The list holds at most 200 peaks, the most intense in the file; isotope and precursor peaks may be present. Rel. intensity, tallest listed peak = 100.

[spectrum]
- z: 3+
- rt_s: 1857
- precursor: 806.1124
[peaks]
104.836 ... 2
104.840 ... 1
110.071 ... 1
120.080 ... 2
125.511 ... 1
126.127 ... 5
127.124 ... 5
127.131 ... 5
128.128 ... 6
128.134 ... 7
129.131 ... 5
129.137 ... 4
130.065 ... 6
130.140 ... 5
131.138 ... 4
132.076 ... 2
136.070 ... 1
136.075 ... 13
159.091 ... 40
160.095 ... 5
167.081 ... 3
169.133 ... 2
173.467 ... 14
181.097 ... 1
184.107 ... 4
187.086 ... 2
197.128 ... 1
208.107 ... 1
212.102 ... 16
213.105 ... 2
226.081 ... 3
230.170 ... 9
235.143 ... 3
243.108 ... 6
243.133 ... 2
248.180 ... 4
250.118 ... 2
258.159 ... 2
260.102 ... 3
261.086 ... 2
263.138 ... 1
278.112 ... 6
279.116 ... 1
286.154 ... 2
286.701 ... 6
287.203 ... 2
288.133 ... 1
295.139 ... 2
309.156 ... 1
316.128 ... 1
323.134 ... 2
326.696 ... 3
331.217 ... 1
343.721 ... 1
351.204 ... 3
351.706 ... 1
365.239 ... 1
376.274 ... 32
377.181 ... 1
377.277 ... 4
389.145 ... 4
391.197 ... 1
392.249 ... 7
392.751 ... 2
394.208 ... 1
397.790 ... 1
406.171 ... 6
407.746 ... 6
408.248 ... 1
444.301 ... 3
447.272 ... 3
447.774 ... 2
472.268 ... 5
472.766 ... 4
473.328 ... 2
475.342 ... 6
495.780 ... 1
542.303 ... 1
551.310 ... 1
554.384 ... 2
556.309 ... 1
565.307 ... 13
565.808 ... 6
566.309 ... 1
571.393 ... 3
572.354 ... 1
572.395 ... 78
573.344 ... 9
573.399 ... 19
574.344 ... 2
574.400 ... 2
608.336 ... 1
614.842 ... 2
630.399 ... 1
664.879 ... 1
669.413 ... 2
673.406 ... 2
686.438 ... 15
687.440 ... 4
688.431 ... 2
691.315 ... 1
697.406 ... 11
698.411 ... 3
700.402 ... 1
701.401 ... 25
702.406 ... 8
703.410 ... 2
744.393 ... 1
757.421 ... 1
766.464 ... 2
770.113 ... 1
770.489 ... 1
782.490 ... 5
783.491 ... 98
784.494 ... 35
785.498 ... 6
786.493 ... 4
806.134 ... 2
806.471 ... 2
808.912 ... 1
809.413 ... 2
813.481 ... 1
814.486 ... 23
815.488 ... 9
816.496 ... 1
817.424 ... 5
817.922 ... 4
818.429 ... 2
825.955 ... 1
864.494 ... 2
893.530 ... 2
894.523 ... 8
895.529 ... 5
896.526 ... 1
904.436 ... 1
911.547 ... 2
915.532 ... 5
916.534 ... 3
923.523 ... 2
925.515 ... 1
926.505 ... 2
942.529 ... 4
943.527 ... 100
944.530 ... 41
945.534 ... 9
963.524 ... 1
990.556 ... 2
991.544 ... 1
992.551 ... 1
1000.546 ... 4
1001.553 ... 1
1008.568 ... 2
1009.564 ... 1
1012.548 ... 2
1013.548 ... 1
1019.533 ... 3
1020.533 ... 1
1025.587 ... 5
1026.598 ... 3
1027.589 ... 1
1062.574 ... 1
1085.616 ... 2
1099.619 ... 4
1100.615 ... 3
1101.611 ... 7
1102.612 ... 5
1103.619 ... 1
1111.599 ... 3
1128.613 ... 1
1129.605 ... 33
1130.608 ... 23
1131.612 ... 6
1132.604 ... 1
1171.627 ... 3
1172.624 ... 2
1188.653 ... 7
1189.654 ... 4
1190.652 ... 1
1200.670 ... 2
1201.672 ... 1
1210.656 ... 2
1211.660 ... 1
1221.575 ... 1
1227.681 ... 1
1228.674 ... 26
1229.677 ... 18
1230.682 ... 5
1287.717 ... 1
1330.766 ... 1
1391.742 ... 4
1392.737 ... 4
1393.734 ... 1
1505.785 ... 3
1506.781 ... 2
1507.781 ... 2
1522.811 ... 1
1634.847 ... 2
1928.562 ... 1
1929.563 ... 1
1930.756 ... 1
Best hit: (+229.16)-TLEQLEWVYNQPNPVK(+229.16), very high
Mods: a TMT 6/10/11-plex tag on the N-terminus and a TMT 6/10/11-plex tag on K16 | Chemical formula: C106[13C]8H176N24[15N]2O31 | Calculated mass: 2415.3204 Da | Matched intensity: 81% | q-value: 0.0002 | Protein match: Lactose permease-like protein (CTHT_0055680, G0SC27) | Residues: 513-528 | Species: Chaetomium thermophilum | Residues whose order the peaks leave open: none
Peaks accounted for: b6+ = 943.527, y5+ = 783.491, y3+ = 572.395, b6+ iso1 = 944.530, Imm-W = 159.091, y5+ iso1 = 784.494, b7+ = 1129.605, y1+ = 376.274, b8+ = 1228.674, b4+ = 701.401, b7+ iso1 = 1130.608, b5+ = 814.486, y3+ iso1 = 573.399, b8+ iso1 = 1229.677, internal PN = 212.102, y4+ = 686.438, Imm-Y = 136.075, b3+ = 573.344, b6+ iso2 = 945.534, intact tag = 230.170, b5+ iso1 = 815.488, y6-NH3+ = 894.523, b4+ iso1 = 702.406, a7+ = 1101.611, tag reporter = 128.134, y8+ = 1188.653, y5++ = 392.249, internal YNQ = 406.171, y3++ = 286.701, y5+ iso2 = 785.498, internal YN = 278.112, b7+ iso2 = 1131.612, y2+ = 475.342, tag reporter = 128.128, internal NQ = 243.108, tag reporter = 129.131, tag reporter = 126.127, b8+ iso2 = 1230.682, tag reporter = 130.140, y7+ = 1025.587, tag reporter = 127.124, Imm-W iso1 = 160.095, a6+ = 915.532, a7+ iso1 = 1102.612, y6-NH3+ iso1 = 895.529, tag reporter = 127.131, y8+ iso1 = 1189.654, b9+ = 1391.742, b9+ iso1 = 1392.737, tag reporter = 129.137, y1+ iso1 = 377.277, tag reporter = 131.138, a5+ = 786.493, y4+ iso1 = 687.440, internal PN-CO = 184.107, y7+ iso1 = 1026.598, y8-NH3+ = 1171.627, a6+ iso1 = 916.534, b10+ = 1505.785, b7-H2O+ = 1111.599, b2+ = 444.301, internal VY-CO = 235.143, y8-NH3+ iso1 = 1172.624, y5-NH3+ = 766.464, y3+ iso2 = 574.400, internal WV-CO = 258.159, y7-NH3+ = 1008.568, internal LE = 243.133, b3+ iso1 = 574.344, y5++ iso1 = 392.751, a4+ = 673.406, y3++ iso1 = 287.203, b10+ iso1 = 1506.781, internal PV-CO = 169.133, internal WV = 286.154, internal YN-CO = 250.118, y3-H2O+ = 554.384, b6-NH3+ = 926.505, y6+ = 911.547, b4+ iso2 = 703.410, b10+ iso2 = 1507.781, internal PN iso1 = 213.105, b8-H2O+ = 1210.656, y4-NH3+ = 669.413, internal VYN = 377.181, b1+ = 331.217, y6-NH3+ iso2 = 896.526, internal PNP = 309.156, y7-NH3+ iso1 = 1009.564, internal EW = 316.128, y8+ iso2 = 1190.652, a7+ iso2 = 1103.619, y4++ = 343.721, internal VY = 263.138, b9+ iso2 = 1393.734, b8-H2O+ iso1 = 1211.660, internal PV = 197.128, internal EW-CO = 288.133, internal YN iso1 = 279.116, b6-H2O+ = 925.515, b5+ iso2 = 816.496, y9+ = 1287.717

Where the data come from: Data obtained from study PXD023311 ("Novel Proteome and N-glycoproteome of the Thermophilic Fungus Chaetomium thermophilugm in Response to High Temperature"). Sampled organism(s): Thermochaetoides thermophila. Sample conditions: strain: CGMCC 3.17990; material: mycelium; medium: CCM medium; time: 3 days growth; temperature: 30, 50 and 55 °C mixed in one TMT set; fraction: 10. Proteins were digested with trypsin. MS2 spectra: HCD, acquired on Q Exactive Plus.